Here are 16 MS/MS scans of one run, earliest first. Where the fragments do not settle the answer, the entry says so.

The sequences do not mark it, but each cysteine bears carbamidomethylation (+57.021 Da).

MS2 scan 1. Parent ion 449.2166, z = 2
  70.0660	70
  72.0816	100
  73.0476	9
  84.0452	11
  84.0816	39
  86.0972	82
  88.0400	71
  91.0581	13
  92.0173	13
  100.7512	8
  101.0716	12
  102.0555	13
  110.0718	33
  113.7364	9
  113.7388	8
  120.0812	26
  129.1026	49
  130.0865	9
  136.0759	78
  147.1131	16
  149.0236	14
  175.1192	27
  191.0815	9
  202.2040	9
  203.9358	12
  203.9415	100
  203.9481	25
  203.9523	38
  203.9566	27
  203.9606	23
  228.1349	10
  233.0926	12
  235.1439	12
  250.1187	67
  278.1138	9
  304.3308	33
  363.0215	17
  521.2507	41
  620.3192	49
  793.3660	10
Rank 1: unassigned

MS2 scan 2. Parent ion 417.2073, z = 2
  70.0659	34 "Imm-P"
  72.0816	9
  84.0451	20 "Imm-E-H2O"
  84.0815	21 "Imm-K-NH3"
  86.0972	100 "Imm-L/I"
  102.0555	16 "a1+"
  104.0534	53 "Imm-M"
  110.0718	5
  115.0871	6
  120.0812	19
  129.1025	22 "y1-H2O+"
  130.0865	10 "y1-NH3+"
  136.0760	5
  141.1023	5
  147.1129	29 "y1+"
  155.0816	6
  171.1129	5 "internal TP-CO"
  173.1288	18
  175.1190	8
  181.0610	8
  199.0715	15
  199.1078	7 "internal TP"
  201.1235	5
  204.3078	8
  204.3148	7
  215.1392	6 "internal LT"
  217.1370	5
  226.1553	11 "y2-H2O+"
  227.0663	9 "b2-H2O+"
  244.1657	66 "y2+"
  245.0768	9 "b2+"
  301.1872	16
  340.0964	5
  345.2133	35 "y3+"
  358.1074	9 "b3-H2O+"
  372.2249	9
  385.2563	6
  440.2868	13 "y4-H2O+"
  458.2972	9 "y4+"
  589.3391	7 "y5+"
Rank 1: EDMLTPK (confidence 0.90)

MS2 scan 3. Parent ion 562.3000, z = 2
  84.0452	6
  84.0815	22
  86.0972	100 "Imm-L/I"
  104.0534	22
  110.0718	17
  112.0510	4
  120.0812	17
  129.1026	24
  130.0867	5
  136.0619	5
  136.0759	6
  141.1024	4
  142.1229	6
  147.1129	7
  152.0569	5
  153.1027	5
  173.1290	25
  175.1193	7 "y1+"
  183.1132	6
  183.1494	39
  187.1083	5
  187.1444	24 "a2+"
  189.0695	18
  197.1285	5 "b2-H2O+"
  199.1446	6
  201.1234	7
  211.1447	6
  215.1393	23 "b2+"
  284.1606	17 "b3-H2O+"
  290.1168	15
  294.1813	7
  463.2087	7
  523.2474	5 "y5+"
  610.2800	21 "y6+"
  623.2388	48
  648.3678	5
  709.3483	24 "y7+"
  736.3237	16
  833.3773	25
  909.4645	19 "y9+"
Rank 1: ITSLVSSSSSR (confidence 0.85)

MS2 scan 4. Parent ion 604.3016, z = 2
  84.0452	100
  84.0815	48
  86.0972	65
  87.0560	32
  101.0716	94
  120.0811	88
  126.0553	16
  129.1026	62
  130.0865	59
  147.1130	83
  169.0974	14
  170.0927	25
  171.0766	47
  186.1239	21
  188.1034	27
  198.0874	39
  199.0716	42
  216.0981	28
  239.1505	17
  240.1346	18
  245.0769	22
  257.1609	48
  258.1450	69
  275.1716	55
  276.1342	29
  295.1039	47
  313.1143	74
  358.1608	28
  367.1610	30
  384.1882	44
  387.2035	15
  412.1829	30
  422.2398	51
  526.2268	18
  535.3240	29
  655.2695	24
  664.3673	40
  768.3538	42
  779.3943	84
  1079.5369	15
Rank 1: unassigned

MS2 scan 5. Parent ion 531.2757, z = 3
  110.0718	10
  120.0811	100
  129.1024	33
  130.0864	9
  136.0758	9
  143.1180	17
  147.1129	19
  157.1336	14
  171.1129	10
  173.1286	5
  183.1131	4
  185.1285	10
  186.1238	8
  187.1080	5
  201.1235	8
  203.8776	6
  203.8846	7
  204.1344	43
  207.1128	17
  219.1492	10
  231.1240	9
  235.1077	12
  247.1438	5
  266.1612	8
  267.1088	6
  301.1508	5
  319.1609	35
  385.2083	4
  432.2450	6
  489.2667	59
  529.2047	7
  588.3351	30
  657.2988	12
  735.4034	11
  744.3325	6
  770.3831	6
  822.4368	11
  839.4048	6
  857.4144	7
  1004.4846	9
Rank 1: unassigned

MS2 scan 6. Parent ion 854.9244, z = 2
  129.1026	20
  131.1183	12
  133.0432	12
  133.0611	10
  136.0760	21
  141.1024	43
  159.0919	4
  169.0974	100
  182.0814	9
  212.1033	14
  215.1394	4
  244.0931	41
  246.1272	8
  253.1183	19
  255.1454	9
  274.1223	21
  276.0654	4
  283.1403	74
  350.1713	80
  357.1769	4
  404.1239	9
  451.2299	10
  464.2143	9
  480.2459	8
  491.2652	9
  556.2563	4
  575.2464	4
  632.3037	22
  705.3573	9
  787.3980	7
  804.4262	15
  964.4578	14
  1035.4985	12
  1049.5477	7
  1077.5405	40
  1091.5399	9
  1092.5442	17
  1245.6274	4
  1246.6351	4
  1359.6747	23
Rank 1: not identified

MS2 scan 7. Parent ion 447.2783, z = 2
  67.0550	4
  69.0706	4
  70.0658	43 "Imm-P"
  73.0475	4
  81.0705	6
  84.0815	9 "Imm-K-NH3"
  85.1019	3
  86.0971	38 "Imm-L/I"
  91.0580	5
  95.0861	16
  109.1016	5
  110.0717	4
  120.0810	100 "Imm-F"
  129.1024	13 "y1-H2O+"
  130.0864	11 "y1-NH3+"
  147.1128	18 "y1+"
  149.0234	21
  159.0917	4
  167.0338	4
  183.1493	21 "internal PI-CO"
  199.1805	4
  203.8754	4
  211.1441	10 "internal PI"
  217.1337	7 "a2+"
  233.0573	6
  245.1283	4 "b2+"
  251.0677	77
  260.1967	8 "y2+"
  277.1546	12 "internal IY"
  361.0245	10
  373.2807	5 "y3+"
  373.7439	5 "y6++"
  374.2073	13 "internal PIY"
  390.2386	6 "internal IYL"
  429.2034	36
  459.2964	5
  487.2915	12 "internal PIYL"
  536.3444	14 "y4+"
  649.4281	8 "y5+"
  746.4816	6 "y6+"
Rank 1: FPIYLIK (confidence 0.95)

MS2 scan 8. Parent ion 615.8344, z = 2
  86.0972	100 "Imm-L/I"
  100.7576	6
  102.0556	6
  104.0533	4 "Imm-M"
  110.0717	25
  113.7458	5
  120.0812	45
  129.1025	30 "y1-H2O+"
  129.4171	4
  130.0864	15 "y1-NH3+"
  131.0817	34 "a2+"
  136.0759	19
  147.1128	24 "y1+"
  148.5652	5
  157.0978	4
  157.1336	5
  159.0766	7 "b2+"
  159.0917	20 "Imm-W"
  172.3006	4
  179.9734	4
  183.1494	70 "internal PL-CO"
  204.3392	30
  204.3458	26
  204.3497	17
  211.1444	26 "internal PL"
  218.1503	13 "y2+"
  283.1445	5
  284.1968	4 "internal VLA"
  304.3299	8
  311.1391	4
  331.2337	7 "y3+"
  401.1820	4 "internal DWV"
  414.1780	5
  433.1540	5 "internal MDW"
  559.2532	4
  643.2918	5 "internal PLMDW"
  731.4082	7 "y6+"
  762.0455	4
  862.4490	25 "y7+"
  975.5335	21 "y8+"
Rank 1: SAPLMDWVLAK (confidence 0.90)

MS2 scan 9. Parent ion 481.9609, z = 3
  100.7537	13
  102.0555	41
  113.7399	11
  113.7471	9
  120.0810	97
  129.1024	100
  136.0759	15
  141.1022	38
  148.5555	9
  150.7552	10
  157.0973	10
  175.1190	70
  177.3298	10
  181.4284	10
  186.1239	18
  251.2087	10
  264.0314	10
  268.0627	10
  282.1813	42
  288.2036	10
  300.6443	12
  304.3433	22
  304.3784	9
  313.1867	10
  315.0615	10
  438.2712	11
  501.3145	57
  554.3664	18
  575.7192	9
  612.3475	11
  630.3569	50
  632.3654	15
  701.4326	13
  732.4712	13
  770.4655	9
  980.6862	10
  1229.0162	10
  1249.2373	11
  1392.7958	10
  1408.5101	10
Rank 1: unassigned

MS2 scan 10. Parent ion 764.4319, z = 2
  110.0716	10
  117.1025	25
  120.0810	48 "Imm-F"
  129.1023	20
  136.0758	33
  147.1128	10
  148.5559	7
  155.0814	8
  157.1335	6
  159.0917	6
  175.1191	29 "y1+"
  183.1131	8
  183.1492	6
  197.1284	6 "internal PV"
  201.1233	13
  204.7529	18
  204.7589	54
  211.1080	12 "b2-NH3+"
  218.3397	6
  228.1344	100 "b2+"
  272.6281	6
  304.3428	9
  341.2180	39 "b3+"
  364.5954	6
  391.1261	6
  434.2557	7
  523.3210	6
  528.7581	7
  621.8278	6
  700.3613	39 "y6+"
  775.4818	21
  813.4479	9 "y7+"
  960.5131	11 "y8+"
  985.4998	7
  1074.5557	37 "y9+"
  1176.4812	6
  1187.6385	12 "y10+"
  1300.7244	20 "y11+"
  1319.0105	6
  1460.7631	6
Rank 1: VQLINFLPVEAER (confidence 0.99)

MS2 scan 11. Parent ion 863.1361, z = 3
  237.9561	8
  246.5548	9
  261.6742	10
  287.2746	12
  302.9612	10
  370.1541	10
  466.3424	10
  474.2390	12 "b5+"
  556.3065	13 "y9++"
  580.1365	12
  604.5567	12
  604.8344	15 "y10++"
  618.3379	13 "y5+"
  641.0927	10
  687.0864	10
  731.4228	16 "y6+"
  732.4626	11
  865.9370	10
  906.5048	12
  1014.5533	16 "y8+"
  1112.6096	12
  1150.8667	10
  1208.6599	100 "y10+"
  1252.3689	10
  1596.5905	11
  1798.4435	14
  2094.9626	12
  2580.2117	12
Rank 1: TALGMPIGPNSQLVPPPWLIAMQR (confidence 0.90)

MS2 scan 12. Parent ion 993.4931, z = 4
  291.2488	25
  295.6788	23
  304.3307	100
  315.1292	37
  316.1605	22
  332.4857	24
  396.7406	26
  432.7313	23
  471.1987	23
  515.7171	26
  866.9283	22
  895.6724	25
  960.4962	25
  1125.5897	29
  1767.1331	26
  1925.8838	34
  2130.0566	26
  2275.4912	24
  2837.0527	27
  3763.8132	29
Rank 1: not identified

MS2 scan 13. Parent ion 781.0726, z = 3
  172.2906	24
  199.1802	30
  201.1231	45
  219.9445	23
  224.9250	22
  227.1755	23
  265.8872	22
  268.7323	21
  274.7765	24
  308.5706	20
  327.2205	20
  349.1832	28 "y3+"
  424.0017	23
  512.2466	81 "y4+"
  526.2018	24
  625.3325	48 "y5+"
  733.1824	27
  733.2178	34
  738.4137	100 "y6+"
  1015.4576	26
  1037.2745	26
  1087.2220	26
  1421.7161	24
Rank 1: GMPLYSTVNLNNWLLIYSSR (confidence 0.60)

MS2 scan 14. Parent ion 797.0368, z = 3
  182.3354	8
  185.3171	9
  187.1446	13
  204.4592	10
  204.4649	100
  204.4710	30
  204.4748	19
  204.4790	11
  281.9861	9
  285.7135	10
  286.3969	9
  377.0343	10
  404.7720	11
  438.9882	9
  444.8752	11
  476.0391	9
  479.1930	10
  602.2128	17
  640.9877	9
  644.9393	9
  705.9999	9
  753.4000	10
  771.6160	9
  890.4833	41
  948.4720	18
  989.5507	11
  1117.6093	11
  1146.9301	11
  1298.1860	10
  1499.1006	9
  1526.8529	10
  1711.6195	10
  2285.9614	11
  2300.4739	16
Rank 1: unidentified

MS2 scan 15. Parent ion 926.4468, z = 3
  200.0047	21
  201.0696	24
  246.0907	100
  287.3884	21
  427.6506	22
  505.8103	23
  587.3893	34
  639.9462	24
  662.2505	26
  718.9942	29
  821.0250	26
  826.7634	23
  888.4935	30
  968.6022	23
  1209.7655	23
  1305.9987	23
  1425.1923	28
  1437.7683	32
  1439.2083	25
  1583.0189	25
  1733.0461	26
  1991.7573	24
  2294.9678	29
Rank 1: unidentified

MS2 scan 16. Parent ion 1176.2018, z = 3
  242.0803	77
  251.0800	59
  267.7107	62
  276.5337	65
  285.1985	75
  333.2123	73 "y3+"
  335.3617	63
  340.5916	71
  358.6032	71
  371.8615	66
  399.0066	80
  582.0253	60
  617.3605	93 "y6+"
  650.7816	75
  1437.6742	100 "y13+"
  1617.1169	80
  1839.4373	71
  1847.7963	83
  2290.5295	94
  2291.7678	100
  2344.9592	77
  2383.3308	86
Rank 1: FTVYDVDNATSSLADDDFLGEMECTLGQVVSK (confidence 0.60)

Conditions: Proteins were proteolysed with trypsin. Instrument for these spectra: Q Exactive.